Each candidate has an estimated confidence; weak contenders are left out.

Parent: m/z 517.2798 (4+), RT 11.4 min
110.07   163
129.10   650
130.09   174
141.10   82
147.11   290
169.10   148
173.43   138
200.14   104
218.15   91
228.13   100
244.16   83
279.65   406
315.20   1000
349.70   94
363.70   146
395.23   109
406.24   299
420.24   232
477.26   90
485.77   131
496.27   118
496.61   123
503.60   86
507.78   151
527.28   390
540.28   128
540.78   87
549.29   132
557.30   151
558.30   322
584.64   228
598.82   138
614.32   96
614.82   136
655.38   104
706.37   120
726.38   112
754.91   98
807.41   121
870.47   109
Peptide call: GTKRDPALNSGVSQKPDPAK (99%)
PTMs: none | Formula: C87H148N28O30 | Precursor mass error: -0.7 ppm | Bonds covered: 11 of 19 | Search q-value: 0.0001 | Source protein: DNA topoisomerase 2-alpha (TOP2A, P11388)
Ion assignments:
110.07   163 n/a
129.10   650 y1-18
130.09   174 y1-17
141.10   82 internal PA-28
147.11   290 y1
169.10   148 internal PA
173.43   138 n/a
200.14   104 y2-18
218.15   91 y2
228.13   100 internal LN
244.16   83 n/a
279.65   406 b5^2
315.20   1000 y3
349.70   94 n/a
363.70   146 b7^2
395.23   109 n/a
406.24   299 n/a
420.24   232 b8^2
477.26   90 b9^2
485.77   131 n/a
496.27   118 n/a
496.61   123 n/a
503.60   86 y15^3
507.78   151 n/a
527.28   390 y5
540.28   128 b5-18
540.78   87 b11-17^2
549.29   132 b11^2
557.30   151 y11^2
558.30   322 b5
584.64   228 b17^3
598.82   138 b12^2
614.32   96 y12^2
614.82   136 y12^2 isotope
655.38   104 y6
706.37   120 b14^2
726.38   112 b7
754.91   98 y15^2
807.41   121 n/a
870.47   109 y8

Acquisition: Source organism: Homo sapiens. Sample details: strain: HaCaT; material: keratinocyte cell lysate; medium: DMEM with 10% fetal bovine serum. Protein cleavage by trypsin. The instrument was Orbitrap Fusion, and the fragmentation method was HCD.